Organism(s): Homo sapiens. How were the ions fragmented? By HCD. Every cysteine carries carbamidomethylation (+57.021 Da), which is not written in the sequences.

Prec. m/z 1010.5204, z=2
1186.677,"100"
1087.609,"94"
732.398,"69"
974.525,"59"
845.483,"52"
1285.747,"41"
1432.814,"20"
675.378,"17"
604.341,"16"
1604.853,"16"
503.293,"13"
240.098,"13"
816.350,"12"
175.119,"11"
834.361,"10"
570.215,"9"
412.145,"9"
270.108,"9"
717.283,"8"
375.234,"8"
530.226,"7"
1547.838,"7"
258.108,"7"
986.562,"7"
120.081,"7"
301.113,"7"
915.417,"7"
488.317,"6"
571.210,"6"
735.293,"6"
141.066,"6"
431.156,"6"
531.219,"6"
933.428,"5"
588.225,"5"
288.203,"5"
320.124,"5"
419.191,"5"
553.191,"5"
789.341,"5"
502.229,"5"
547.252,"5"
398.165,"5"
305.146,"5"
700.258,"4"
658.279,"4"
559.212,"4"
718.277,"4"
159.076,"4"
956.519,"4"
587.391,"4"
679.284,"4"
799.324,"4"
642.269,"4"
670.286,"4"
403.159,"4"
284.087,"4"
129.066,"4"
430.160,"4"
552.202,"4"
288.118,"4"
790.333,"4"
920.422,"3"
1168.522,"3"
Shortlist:
1. GTEQGDFVVLELGATGASLR (prob. 0.99)
Theoretical neutral mass: 2019.0273 Da
Explained intensity: 84%
From protein: Hexokinase-3 (HK3, P52790)
Location: 85-104
Residues whose order the peaks leave open: G1-T2, G16-A17
Assignments:
1186.677,"100" (y12)
1087.609,"94" (y11)
732.398,"69" (y8)
974.525,"59" (y10)
845.483,"52" (y9)
1285.747,"41" (y13)
1432.814,"20" (y14)
675.378,"17" (y7)
604.341,"16" (y6)
1604.853,"16" (y16)
503.293,"13" (y5)
240.098,"13" (int(EQ-H2O))
816.350,"12" (b8-H2O)
175.119,"11" (y1)
834.361,"10" (b8)
570.215,"9" (b6-H2O)
412.145,"9" (unassigned)
270.108,"9" (b3-H2O)
717.283,"8" (b7-H2O)
375.234,"8" (y3)
530.226,"7" (unassigned)
1547.838,"7" (y15)
258.108,"7" (int(EQ))
986.562,"7" (unassigned)
120.081,"7" (imm(F))
301.113,"7" (int(QGD))
915.417,"7" (b9-H2O)
488.317,"6" (unassigned)
571.210,"6" (unassigned)
735.293,"6" (b7)
141.066,"6" (b2-H2O)
431.156,"6" (unassigned)
531.219,"6" (unassigned)
933.428,"5" (b9)
588.225,"5" (b6)
288.203,"5" (y2)
320.124,"5" (int(GDF))
419.191,"5" (int(GDFV))
553.191,"5" (unassigned)
789.341,"5" (unassigned)
502.229,"5" (unassigned)
547.252,"5" (unassigned)
398.165,"5" (b4-H2O)
305.146,"5" (unassigned)
700.258,"4" (unassigned)
658.279,"4" (unassigned)
559.212,"4" (unassigned)
718.277,"4" (unassigned)
159.076,"4" (b2)
956.519,"4" (y10-H2O)
587.391,"4" (unassigned)
679.284,"4" (unassigned)
799.324,"4" (unassigned)
642.269,"4" (unassigned)
670.286,"4" (unassigned)
403.159,"4" (unassigned)
284.087,"4" (unassigned)
129.066,"4" (int(GA))
430.160,"4" (int(EQGD))
552.202,"4" (unassigned)
288.118,"4" (b3)
790.333,"4" (unassigned)
920.422,"3" (unassigned)
1168.522,"3" (unassigned)